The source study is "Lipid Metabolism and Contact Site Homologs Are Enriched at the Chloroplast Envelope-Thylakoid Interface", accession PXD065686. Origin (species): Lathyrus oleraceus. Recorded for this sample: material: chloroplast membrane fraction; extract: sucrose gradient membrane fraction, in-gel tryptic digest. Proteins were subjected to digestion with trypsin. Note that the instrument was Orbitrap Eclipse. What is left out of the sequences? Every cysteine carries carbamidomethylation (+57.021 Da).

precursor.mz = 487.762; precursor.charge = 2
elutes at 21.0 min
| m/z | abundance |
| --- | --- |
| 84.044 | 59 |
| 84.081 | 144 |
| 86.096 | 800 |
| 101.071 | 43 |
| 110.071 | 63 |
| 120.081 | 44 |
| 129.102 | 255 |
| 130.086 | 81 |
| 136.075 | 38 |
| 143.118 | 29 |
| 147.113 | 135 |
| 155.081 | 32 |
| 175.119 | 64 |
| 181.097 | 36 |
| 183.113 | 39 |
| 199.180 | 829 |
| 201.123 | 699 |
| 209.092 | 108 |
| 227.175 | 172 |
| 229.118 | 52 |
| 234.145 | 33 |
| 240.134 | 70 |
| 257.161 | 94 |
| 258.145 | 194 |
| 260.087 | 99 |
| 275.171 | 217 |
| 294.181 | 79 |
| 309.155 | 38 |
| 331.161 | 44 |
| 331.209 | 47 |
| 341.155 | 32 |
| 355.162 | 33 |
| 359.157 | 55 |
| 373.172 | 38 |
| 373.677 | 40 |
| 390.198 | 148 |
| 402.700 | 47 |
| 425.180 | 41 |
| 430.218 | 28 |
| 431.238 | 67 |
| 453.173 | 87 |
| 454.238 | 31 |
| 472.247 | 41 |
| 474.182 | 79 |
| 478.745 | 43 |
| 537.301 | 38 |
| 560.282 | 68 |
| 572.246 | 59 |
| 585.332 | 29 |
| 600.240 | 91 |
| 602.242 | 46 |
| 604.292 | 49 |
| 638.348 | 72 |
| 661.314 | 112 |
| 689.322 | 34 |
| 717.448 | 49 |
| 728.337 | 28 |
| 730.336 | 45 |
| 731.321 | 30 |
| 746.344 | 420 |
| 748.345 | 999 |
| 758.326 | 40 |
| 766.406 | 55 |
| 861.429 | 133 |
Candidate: LLSGDVDQK
Match confidence: confident, 99%
Modifications: none
Molecular formula: C41H71N11O16
Calculated mass: 973.5080 Da
Cleavages seen: 7 of 8
Species: Pisum sativum
Assigned peaks: 84.04 -> imm Q-NH3, 84.08 -> imm K-NH3, 86.10 -> imm L/I, 101.07 -> imm Q, 129.10 -> y1-H2O, 130.09 -> y1-NH3, 147.11 -> y1, 183.11 -> int. LS-H2O, 199.18 -> a2, 201.12 -> int. LS, 227.18 -> b2, 257.16 -> y2-H2O, 258.15 -> y2-NH3, 260.09 -> int. SGD, 275.17 -> y2, 331.16 -> y6++, 359.16 -> int. SGDV, 373.17 -> y3-NH3, 390.20 -> y3, 604.29 -> y5, 661.31 -> y6, 730.34 -> y7-H2O, 731.32 -> y7-NH3, 748.35 -> y7, 861.43 -> y8